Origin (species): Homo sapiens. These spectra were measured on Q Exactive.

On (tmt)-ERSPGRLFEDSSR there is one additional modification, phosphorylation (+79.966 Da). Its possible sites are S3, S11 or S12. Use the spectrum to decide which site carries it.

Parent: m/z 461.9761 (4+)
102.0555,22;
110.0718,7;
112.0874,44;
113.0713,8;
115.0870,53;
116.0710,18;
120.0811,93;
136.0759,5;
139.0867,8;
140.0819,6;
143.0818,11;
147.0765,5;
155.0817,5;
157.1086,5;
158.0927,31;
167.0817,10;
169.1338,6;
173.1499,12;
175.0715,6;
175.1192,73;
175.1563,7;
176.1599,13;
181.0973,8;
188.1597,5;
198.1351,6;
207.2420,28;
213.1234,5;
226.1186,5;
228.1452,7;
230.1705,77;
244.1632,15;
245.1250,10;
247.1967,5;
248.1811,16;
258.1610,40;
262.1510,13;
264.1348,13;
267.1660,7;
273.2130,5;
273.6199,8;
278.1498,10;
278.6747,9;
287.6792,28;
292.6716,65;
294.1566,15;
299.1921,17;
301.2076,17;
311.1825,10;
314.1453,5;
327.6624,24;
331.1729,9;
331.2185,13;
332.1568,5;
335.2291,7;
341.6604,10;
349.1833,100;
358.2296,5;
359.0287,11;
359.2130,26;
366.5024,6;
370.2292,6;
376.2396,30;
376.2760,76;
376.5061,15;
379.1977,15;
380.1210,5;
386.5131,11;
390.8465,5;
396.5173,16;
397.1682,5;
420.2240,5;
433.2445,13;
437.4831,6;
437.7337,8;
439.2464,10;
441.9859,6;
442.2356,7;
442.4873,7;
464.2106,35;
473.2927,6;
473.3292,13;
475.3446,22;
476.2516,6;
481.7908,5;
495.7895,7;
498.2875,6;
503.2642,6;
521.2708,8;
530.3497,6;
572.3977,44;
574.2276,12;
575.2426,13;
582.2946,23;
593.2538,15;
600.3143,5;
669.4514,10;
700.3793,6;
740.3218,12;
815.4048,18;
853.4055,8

S3, not S11, is consistent with y3 at 349.1833, y4 at 464.2106 and y10²⁺ at 582.2946. Supporting ion data: y3 at 349.1833, y4 at 464.2106 and y10²⁺ at 582.2946. Fit: S3, not S12. Site assignment: S3 ((tmt)-ERS(ph)PGRLFEDSSR).

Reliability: 99%
Peak labels: {"102.06": "Imm-E", "112.09": "Imm-R-NH3", "120.08": "Imm-F", "157.11": "y1-H2O", "158.09": "y1-NH3", "175.12": "y1", "230.17": "whole tag", "245.13": "y2-NH3", "258.16": "b2²⁺", "262.15": "y2", "292.67": "b3-H3PO4²⁺", "311.18": "int PGR", "331.17": "y3-H2O", "331.22": "a1", "332.16": "y3-NH3", "341.66": "b3²⁺", "349.18": "y3", "359.21": "b1", "437.48": "p-H3PO4⁴⁺", "437.73": "p-H3PO4⁴⁺+i", "464.21": "y4", "498.29": "b2-NH3", "575.24": "y5-H2O", "582.29": "y10²⁺", "593.25": "y5", "700.38": "int PGRLFE", "740.32": "y6", "853.41": "y7"}